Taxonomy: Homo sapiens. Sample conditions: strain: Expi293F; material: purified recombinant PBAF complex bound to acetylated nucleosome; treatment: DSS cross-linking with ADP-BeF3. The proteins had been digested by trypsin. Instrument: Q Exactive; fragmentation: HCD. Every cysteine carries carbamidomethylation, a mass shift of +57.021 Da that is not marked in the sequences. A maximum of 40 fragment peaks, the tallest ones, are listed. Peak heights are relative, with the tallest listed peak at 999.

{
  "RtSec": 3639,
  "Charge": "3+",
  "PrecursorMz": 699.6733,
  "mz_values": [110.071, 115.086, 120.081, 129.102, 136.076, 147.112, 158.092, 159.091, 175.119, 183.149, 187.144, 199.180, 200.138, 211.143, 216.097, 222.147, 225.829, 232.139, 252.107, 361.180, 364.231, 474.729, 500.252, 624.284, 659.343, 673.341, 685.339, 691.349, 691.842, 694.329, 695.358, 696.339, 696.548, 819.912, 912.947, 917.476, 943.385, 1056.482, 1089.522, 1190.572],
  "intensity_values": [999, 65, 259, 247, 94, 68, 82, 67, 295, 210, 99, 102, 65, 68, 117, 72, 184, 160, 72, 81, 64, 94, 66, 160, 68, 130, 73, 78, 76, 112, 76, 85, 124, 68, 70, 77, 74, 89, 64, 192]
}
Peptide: LIHNLFVSVMSHQDDEGR (confidence 0.65)
Precursor neutral mass: 2095.998 Da
Fragment assignments: 175.12 = y1; 232.14 = y2; 361.18 = y3; 943.39 = y8; 624.28 = y16+++; 364.23 = b3; 158.09 = y1-NH3; 199.18 = a2; 252.11 = HN internal; 110.07 = immonium H; 120.08 = immonium F